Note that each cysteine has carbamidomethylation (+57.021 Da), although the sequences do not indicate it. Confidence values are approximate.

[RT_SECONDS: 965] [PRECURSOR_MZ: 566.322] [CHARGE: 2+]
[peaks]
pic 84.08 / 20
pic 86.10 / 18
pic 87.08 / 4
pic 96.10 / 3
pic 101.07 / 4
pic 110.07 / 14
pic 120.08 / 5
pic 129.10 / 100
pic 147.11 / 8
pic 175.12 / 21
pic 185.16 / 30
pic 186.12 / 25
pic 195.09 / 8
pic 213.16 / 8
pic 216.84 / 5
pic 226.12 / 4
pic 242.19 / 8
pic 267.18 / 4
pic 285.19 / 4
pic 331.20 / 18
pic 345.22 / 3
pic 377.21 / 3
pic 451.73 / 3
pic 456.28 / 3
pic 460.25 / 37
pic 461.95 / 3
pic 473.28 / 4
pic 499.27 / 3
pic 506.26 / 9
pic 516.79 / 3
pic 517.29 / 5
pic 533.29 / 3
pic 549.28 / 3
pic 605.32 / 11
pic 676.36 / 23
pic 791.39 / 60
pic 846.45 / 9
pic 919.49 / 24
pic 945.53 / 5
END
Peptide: VLKDAVETTR [very high, 99%]
Mods: none; Monoisotopic mass: 1130.6295 Da; Bonds covered: 8 of 9; Protein match: Isoprenyl transferase (uppS, Q0RJV3); Species: Frankia alni; Measured neutral mass: 1130.629 Da
Assigned peaks: {"y1": 175.12, "y3": 377.21, "y4": 506.26, "y5": 605.32, "y6": 676.36, "y7": 791.39, "y8": 919.49, "y8^2": 460.25, "y9^2": 516.79, "b2": 213.16, "b4": 456.28, "y8-17^2": 451.73, "a2": 185.16, "internal LK": 242.19, "imm. K-17": 84.08, "imm. L/I": 86.10}

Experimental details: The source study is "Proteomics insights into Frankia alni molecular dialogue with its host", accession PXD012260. The analysed material came from Frankia alni ACN14a. Recorded for this sample: strain: ACN14a. Digest: trypsin. Measurements were performed with Q Exactive as the instrument.